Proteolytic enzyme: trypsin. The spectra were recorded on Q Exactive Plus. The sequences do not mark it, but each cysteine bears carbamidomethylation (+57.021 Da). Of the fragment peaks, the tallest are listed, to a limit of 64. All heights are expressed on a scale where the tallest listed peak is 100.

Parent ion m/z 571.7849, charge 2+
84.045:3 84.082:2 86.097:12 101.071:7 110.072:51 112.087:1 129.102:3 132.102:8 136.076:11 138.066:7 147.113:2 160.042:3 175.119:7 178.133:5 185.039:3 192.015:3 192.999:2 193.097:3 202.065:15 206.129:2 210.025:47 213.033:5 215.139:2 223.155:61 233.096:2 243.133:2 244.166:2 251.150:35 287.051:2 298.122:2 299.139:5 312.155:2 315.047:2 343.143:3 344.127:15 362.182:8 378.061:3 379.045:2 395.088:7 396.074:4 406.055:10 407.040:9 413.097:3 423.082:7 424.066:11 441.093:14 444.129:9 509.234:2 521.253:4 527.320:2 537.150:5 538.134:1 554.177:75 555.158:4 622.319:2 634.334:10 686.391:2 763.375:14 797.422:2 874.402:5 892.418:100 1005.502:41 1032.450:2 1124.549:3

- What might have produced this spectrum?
  HIEELQSMR
Reliability: firm, 99%
Other candidates: n/a

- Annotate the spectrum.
  175.119: y1 +R, 521.253: y4 +QSM, 634.334: y5 +L, 763.375: y6 +E, 892.418: y7 +E, 1005.502: y8 +I, 251.150: b2 +HI, 509.234: b4 +EE, 622.319: b5 +L, 874.402: y7-H2O, 362.182: b3-H2O, 223.155: a2, 215.139: IE-CO internal, 243.133: IE internal, 84.045: imm E-H2O, 86.097: imm L/I, 101.071: imm Q, 110.072: imm H, 112.087: imm R-NH3

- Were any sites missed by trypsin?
  None present.